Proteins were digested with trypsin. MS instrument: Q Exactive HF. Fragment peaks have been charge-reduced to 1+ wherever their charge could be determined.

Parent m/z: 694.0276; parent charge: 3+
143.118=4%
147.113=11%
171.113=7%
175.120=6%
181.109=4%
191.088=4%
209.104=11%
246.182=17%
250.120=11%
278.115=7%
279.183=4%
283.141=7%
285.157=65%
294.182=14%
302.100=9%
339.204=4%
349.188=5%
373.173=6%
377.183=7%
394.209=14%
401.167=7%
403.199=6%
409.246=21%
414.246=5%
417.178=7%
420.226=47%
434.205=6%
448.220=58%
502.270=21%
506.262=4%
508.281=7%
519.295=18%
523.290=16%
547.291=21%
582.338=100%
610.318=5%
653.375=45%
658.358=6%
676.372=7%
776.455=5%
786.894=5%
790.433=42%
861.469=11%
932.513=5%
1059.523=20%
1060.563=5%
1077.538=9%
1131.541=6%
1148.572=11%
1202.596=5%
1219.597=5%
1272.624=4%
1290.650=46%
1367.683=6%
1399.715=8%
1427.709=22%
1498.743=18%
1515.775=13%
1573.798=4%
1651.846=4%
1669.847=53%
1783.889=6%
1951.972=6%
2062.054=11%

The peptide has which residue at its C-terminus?
R, arginine.

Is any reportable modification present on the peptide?
No reportable modification.

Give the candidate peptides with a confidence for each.
KPANPGPGATEGAAAHAPAPAAR (0.99)

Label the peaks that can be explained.
175.120: y1, 181.109: internal-AH-CO, 209.104: internal-AH, 279.183: b3-H2O, 283.141: internal-PAN, 394.209: b4-NH3, 414.246: y4, 502.270: y11^2, 508.281: b5, 547.291: b6-H2O, 582.338: y6, 610.318: b14^2, 653.375: y7, 786.894: y18^2, 790.433: b9, 861.469: y9, 932.513: y10, 1059.523: b12-H2O, 1060.563: y12, 1077.538: b12, 1131.541: b13-NH3, 1148.572: b13, 1202.596: b14-NH3, 1219.597: b14, 1272.624: b15-H2O, 1290.650: b15, 1399.715: a16, 1427.709: b16, 1498.743: b17, 1515.775: y17, 1651.846: y19-H2O, 1669.847: y19, 1783.889: y20, 1951.972: y22

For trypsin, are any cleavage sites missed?
The peptide contains none.

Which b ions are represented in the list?
b5, b9, b12, b13, b14, b15, b16 and b17.

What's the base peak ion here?
The peak at m/z 582.338 is assigned to y6, which represents the last 6 residues (PAPAAR), charge 1+.

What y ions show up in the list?
y1, y4, y6, y7, y9, y10, y11, y12, y17, y18, y19, y20 and y22.